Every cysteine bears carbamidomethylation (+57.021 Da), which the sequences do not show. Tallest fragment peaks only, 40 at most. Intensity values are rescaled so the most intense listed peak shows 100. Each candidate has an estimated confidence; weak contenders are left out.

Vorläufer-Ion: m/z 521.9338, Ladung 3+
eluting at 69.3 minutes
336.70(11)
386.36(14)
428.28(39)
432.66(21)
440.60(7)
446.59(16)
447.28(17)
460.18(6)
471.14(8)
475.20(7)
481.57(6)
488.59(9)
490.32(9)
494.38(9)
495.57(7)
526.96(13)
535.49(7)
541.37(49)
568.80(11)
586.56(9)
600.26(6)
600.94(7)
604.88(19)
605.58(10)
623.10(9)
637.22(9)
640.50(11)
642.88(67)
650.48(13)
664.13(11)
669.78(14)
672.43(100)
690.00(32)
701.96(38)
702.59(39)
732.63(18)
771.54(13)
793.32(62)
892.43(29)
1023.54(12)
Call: FGLEGCEVMIPALK
Chance of being right: 90%
Chemical formula: C70H114N16O20S2 | Calculated monoisotopic mass: 1562.7837 Da | Precursor mass error: -2.6 ppm | Explained intensity: 47% | Neutral mass: 1562.780 Da | Residues the ladder does not order: F1-E4, G5-E7, P11-K14
Peak labels:
336.70,y6++
386.36,y7++
428.28,y4
446.59,b8++
447.28,b4
541.37,y5
568.80,b10++
672.43,y6
771.54,y7
793.32,b7
892.43,b8
1023.54,b9

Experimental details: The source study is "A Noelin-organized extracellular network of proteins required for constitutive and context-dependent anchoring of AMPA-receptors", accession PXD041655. The study covers Mus musculus and Rattus norvegicus. Sample details: method: Orbitrap Elite, nanoLC-MS/MS, CID top-10, positive; genotype: Noelin-1/2/3 triple knockout; treatment: affinity purification with anti-GluA1-4 antibody mix. The proteins were cleaved with trypsin. Fragmentation method: CID. Fragment tolerance: 0.5 m/z.